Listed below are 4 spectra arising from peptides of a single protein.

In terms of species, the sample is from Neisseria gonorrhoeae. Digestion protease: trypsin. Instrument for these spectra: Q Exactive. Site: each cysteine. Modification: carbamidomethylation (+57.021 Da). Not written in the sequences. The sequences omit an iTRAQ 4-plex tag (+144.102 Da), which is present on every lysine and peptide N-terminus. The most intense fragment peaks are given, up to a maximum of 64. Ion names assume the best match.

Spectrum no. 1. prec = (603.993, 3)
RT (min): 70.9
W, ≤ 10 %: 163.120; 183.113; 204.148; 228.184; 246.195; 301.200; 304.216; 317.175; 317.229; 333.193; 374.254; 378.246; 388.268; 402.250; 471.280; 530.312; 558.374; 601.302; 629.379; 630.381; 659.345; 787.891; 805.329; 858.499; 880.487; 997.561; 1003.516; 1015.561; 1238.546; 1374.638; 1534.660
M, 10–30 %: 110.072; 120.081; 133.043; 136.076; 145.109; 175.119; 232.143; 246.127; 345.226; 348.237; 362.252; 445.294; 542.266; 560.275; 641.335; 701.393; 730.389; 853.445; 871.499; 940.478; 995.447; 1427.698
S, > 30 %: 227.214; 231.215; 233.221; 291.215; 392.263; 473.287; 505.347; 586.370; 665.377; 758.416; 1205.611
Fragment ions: 133.043 -> imm(C(cam)) | 145.109 -> cleaved tag | 204.148 -> a1 | 232.143 -> b1 | 291.215 -> y1 | 317.229 -> a2 | 333.193 -> y4 2+ | 345.226 -> b2 | 374.254 -> y2-H2O | 392.263 -> y2 | 445.294 -> a3 | 473.287 -> b3 | 505.347 -> y3 | 558.374 -> a4 | 586.370 -> b4 | 665.377 -> y4 | 853.445 -> y6 | 940.478 -> y7
Hits:
#1 SIQINGISGMCITK: 90%

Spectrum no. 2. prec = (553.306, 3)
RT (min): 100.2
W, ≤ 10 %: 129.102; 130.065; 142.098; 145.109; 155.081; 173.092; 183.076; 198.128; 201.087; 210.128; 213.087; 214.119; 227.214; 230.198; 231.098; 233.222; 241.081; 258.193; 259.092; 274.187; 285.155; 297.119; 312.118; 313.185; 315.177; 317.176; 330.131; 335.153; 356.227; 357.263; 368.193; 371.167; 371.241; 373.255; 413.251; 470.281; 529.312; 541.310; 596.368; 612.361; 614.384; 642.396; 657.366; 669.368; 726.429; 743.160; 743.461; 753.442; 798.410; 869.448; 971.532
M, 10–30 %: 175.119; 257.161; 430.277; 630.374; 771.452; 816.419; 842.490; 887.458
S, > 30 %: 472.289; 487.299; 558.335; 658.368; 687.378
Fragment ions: 145.109 -> cleaved tag | 173.092 -> internal AE-CO | 175.119 -> y1 | 183.076 -> internal AE-H2O | 201.087 -> internal AE | 214.119 -> internal GGV | 230.198 -> a1 | 231.098 -> internal EE-CO | 241.081 -> internal EE-H2O | 257.161 -> y2-NH3 | 258.193 -> b1 | 259.092 -> internal EE | 274.187 -> y2 | 285.155 -> internal AGGV | 312.118 -> internal AEE-H2O | 313.185 -> internal GGVV | 330.131 -> internal AEE | 356.227 -> y3-NH3 | 357.263 -> b2 | 373.255 -> y3 | 413.251 -> y4-NH3 | 430.277 -> y4 | 472.289 -> b3 | 487.299 -> y5 | 541.310 -> y6-NH3 | 558.335 -> y6 | 630.374 -> a4 | 658.368 -> b4 | 669.368 -> y7-H2O | 687.378 -> y7 | 743.461 -> a5 | 753.442 -> b5-H2O | 771.452 -> b5 | 798.410 -> y8-H2O | 816.419 -> y8 | 842.490 -> b6 | 869.448 -> y9-H2O | 887.458 -> y9 | 971.532 -> b7
Hits:
#1 IVDWLAEEAGGVVR: 99%

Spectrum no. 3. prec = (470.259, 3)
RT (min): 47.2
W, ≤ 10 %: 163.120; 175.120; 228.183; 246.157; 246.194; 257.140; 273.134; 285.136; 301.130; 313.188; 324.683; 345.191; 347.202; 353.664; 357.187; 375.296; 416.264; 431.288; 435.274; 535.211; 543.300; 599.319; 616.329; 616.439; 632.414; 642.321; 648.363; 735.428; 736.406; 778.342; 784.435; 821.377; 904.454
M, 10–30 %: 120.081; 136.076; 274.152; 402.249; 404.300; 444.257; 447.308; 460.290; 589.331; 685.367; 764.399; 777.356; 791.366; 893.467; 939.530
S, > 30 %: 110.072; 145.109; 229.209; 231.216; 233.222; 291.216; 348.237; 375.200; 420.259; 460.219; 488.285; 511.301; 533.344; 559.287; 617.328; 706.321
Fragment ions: 145.109 -> cleaved tag | 291.216 -> y1 | 345.191 -> b2 | 402.249 -> y2-H2O | 420.259 -> y2 | 460.219 -> b3 | 533.344 -> y3 | 559.287 -> b4 | 632.414 -> y4 | 642.321 -> b5-CH4SO | 706.321 -> b5 | 777.356 -> b6
Hits:
#1 AEDVM[Oxidation]AVIEK: 98%
Another precursor seems to contribute: ETLEFHYGK (3+, m/z 471.25): 348.237 -> y2 | 375.200 -> b2 | 488.285 -> b3 | 511.301 -> y3 | 617.328 -> b4 | 648.363 -> y4 | 764.399 -> b5

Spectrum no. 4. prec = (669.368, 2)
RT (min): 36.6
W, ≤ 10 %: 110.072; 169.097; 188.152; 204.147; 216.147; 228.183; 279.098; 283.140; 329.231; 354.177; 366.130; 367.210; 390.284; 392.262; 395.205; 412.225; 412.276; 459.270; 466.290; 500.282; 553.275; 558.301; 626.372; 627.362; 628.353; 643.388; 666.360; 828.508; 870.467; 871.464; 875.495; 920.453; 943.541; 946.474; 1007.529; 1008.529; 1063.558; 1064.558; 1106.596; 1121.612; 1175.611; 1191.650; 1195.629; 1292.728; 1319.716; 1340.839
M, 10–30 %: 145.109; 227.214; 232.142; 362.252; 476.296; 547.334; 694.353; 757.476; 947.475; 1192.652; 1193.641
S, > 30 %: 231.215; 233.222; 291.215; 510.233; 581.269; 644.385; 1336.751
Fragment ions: 145.109 -> cleaved tag | 169.097 -> internal PA | 204.147 -> a1 | 232.142 -> b1 | 279.098 -> internal YD | 283.140 -> internal PAN | 291.215 -> y1 | 354.177 -> internal PANA | 362.252 -> y2 | 367.210 -> a2 | 395.205 -> b2 | 459.270 -> y3-NH3 | 476.296 -> y3 | 510.233 -> b3 | 547.334 -> y4 | 553.275 -> a4 | 581.269 -> b4 | 627.362 -> y5-NH3 | 644.385 -> y5 | 666.360 -> a5 | 694.353 -> b5 | 757.476 -> y6 | 828.508 -> y7 | 943.541 -> y8 | 1106.596 -> y9
Hits:
#1 SYDALPANAK: 99%

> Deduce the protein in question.
Adenylosuccinate synthetase (purA, Q5F9J5).

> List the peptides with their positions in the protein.
IVDWLAEEAGGVVR (20-33), AEDVMAVIEK (185-194), SIQINGISGMCITK (320-333), SYDALPANAK (389-398).

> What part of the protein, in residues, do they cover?
11% coverage, from 48 of 432 residues.